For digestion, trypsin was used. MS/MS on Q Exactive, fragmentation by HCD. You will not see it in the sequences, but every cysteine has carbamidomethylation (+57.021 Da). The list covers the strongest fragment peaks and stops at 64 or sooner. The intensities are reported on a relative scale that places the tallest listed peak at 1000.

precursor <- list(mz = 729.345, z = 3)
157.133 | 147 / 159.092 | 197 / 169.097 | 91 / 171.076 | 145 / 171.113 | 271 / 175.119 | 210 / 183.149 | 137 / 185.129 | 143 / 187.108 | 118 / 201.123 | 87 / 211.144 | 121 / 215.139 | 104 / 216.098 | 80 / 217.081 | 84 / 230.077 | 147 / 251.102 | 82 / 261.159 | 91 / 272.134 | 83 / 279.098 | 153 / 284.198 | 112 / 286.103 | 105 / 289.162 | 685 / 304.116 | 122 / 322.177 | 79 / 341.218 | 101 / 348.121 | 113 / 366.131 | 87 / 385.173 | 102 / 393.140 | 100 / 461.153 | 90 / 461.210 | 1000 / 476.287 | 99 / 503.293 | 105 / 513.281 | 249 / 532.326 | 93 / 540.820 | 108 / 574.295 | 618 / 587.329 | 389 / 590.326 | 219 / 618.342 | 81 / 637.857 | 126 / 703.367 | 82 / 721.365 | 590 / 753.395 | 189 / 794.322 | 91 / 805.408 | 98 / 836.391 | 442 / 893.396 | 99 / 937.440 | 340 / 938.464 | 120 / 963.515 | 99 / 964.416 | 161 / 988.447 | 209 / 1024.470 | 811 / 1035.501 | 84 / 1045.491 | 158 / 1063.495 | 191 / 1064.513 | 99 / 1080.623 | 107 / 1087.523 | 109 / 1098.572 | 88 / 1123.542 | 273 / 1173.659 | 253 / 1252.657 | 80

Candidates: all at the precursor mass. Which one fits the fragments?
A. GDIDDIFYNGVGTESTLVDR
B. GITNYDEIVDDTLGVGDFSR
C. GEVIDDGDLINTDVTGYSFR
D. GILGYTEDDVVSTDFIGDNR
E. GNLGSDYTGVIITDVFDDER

Choice D (GILGYTEDDVVSTDFIGDNR).

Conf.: very high, 99%
Peak identities:
  169.097 int VS-H2O
  171.113 b2
  175.119 y1
  187.108 int VS
  217.081 int TD
  230.077 int DN
  261.159 int FI
  272.134 y2-NH3
  284.198 b3
  286.103 int STD-H2O
  289.162 y2
  304.116 int STD
  341.218 b4
  461.153 int TEDD
  461.210 y4
  574.295 y5
  721.365 y6
  836.391 y7
  937.440 y8
  1024.470 y9
  1035.501 a10
  1045.491 b10-H2O
  1063.495 b10
  1123.542 y10